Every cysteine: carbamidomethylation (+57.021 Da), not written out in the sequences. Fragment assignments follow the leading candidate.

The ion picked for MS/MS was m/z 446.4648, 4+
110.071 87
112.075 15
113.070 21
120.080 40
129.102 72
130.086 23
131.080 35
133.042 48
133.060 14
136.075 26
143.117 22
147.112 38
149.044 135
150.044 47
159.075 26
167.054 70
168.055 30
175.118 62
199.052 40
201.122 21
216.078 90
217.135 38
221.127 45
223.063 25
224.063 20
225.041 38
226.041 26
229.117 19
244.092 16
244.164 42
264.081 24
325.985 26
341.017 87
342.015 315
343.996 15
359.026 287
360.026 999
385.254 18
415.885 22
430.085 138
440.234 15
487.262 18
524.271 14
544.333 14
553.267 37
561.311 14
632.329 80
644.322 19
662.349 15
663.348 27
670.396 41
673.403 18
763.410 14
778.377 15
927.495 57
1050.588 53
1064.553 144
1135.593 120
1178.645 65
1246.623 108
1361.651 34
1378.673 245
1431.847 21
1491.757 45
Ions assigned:
mz,ion
175.118,y1 +R
385.254,y3 +PI
670.396,y5 +ER
927.495,y7 +QE
1064.553,y8 +H
1135.593,y9 +A
632.329,y10^2 +Q
1378.673,y11 +D
1491.757,y12 +I
524.271,y8-NH3^2
1246.623,y10-NH3
1361.651,y11-NH3
133.042,a1
264.081,a2
110.071,immonium H
First choice: CMIDQAHQEERPIR - very high, 99%
Precursor error: -0.0 ppm
Share of listed intensity explained: 26%
Species: Mus musculus
Observed mass: 1781.830 Da

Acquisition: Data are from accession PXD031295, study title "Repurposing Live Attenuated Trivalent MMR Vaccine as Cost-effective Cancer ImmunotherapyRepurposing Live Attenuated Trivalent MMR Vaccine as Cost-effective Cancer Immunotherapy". Source organism: Mus musculus. Recorded for this sample: strain: Hepa 1-6 syngeneic tumor; material: tumor tissue, formalin-fixed paraffin-embedded. Peptides were generated by digestion with trypsin. Tandem mass spectra were obtained on Orbitrap Exploris 480.